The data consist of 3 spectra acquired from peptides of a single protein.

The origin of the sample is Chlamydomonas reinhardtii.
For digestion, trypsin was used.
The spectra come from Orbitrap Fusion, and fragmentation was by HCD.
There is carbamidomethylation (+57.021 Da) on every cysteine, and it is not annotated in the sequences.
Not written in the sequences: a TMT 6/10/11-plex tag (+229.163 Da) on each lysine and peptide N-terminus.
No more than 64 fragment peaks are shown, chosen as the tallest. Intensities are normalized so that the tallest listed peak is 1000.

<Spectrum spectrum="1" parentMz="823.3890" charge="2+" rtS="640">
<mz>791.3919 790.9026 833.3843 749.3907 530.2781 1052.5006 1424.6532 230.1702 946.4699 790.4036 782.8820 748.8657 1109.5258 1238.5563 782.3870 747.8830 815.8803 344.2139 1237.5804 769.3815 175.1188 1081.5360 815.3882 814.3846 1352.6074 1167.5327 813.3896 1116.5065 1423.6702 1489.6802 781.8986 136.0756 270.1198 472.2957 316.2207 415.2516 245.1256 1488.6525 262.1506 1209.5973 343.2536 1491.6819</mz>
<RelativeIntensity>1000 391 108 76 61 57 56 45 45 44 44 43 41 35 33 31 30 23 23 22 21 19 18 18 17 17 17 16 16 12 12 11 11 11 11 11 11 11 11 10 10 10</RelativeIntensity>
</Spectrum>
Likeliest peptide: NADSTDLYQM(ox)SR
Certainty: 0.99
Identified fragments: 791.3919 is p-CH4SO++ | 833.3843 is b6 | 749.3907 is y6-CH4SO | 530.2781 is b3 | 1052.5006 is y9-CH4SO | 230.1702 is cleaved tag | 946.4699 is b7 | 1109.5258 is b8 | 344.2139 is b1 | 1237.5804 is b9 | 175.1188 is y1 | 1081.5360 is a8 | 814.3846 is p-H2O++ | 1167.5327 is y10-CH4SO | 813.3896 is y6 | 1116.5065 is y9 | 136.0756 is immonium Y | 316.2207 is a1 | 415.2516 is b2 | 245.1256 is y2-NH3 | 262.1506 is y2 | 1209.5973 is a9

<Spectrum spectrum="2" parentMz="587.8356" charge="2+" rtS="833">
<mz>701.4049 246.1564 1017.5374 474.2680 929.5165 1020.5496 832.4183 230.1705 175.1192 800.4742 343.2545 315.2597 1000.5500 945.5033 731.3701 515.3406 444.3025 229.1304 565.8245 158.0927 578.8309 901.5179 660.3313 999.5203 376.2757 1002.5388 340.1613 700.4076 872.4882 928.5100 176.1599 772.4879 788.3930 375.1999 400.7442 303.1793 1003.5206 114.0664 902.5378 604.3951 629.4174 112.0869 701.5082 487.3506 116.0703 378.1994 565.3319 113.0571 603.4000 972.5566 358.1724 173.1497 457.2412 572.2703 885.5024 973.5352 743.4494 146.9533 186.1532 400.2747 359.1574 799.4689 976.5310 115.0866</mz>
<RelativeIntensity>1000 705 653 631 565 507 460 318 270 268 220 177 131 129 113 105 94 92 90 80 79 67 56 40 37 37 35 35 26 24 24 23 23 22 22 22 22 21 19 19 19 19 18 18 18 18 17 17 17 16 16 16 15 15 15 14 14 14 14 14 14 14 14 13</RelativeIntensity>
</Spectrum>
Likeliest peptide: ITAADVEAR
Certainty: 0.99
Identified fragments: 701.4049 is b5 | 246.1564 is y2 | 474.2680 is y4 | 929.5165 is b7 | 832.4183 is y8 | 230.1705 is cleaved tag | 175.1192 is y1 | 800.4742 is b6 | 343.2545 is b1 | 315.2597 is a1 | 1000.5500 is b8 | 731.3701 is y7 | 515.3406 is b3 | 444.3025 is b2 | 229.1304 is y2-NH3 | 158.0927 is y1-NH3 | 578.8309 is p-H2O++ | 901.5179 is a7 | 660.3313 is y6 | 375.1999 is y3 | 112.0869 is immonium R-NH3 | 487.3506 is a3 | 972.5566 is a8 | 358.1724 is y3-NH3 | 457.2412 is y4-NH3 | 572.2703 is y5-NH3 | 359.1574 is int. TAAD

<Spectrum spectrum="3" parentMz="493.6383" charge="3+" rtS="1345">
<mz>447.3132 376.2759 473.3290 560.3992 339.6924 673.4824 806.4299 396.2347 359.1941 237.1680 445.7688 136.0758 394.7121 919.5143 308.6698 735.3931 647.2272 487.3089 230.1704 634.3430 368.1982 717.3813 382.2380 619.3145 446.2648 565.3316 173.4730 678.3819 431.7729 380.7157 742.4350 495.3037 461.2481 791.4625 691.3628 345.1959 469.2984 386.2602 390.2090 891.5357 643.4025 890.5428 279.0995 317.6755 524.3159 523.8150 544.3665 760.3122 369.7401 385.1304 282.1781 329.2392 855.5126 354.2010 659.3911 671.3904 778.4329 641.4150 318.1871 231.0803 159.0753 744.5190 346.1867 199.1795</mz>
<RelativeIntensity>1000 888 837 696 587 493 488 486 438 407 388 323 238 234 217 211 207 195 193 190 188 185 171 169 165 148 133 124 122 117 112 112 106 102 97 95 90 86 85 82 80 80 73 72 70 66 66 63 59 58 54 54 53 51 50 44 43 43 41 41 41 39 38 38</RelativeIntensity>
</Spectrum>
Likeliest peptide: GVTM(ox)TALLAK
Certainty: 0.99
Identified fragments: 447.3132 is y2 | 376.2759 is y1 | 560.3992 is y3 | 673.4824 is y4 | 806.4299 is b6 | 919.5143 is b7 | 735.3931 is b5 | 487.3089 is b3 | 230.1704 is cleaved tag | 634.3430 is b4 | 717.3813 is b5-H2O | 742.4350 is b6-CH4SO | 469.2984 is b3-H2O | 386.2602 is b2 | 855.5126 is b7-CH4SO | 671.3904 is b5-CH4SO | 778.4329 is a6 | 744.5190 is y5

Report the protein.
Dihydrolipoamide acetyltransferase component of pyruvate dehydrogenase complex (CHLRE_03g158900v5, A0A2K3DW88).

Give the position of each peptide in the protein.
ITAADVEAR (215-223), GVTMTALLAK (318-327), NADSTDLYQMSR (376-387).

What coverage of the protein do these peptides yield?
They cover 6% of the protein, 31 of its 494 residues.